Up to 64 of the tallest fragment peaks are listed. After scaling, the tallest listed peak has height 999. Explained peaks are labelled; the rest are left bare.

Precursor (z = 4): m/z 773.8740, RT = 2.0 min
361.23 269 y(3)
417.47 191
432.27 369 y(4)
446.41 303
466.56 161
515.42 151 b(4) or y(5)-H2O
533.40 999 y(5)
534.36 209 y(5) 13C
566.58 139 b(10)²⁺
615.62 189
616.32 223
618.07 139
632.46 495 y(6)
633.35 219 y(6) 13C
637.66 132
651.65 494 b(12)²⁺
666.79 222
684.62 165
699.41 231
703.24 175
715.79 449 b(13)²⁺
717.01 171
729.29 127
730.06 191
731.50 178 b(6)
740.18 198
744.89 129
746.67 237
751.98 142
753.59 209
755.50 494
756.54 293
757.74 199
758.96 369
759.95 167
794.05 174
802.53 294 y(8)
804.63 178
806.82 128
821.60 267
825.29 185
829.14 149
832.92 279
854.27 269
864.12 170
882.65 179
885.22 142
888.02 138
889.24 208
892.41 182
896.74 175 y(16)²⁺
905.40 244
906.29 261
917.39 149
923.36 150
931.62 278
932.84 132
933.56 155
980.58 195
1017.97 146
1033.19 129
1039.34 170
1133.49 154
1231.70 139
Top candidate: HEIISEAEAEVAEIQEQFQSGLVTAGER plus a sodium ion in place of a proton (+21.982 Da), site not determined - 0.90
Observed mass: 3091.467 Da

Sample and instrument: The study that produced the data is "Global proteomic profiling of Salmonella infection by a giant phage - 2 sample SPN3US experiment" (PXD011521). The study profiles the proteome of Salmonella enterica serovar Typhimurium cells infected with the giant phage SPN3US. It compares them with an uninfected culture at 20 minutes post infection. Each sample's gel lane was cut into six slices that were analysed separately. The proteins had been digested by trypsin. MS used: LTQ Orbitrap Velos. Fragments were measured at unit resolution, so match them within 0.5 m/z.